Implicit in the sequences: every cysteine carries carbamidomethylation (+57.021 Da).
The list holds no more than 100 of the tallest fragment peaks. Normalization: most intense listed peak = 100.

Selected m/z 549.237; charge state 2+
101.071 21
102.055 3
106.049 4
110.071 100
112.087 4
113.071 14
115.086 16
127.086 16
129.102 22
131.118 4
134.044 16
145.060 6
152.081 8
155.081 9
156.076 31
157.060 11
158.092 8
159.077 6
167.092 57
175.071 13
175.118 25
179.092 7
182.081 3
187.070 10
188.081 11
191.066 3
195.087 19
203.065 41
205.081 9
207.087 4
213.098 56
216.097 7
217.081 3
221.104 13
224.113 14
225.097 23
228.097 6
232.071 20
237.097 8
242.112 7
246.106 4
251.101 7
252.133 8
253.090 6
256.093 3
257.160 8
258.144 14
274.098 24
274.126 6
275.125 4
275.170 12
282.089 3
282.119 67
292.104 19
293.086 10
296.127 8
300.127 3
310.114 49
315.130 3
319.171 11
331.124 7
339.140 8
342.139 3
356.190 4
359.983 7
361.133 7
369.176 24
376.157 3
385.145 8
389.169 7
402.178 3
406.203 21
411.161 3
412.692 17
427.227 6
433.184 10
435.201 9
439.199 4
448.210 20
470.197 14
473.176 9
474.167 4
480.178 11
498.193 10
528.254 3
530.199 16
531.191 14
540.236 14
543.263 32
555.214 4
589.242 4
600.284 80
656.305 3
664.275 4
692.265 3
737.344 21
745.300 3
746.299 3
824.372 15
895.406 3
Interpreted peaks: 175.118: y1 +R | 319.171: y3 +GS | 406.203: y4 +S | 543.263: y5 +H | 600.284: y6 +G | 737.344: y7 +H | 369.176: y7(2+) | 824.372: y8 +S | 412.692: y8(2+) | 895.406: y9 +A | 448.210: y9(2+) | 203.065: b2 +SD | 274.098: b3 +A | 361.133: b4 +S | 498.193: b5 +H | 555.214: b6 +G | 692.265: b7 +H | 158.092: y1-NH3 | 439.199: y9-H2O(2+) | 256.093: b3-H2O | 480.178: b5-H2O | 175.071: a2 | 246.106: a3 | 470.197: a5 | 664.275: a7 | 540.236: prec-H2O(2+) | 282.119: internal SHG | 339.140: internal GHSG | 411.161: internal DASH | 110.071: imm. H | 112.087: imm. R-NH3
Peptide matches:
1. SDASHGHSGSR (99%)
Modifications: none; Chemical formula: C41H64N18O18; Monoisotopic mass: 1096.4646 Da; Intensity explained: 45%; Backbone bonds with an ion: 8 of 10; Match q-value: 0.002; Taxon: Homo sapiens; Precursor neutral mass: 1096.459 Da

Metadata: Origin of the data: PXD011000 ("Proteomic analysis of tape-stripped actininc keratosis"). Source organism: Homo sapiens. Conditions of this sample: material: tape-stripped skin stratum corneum; clinical group: normal skin. Protease for the digest: trypsin. Instrument and fragmentation method: Q Exactive, HCD.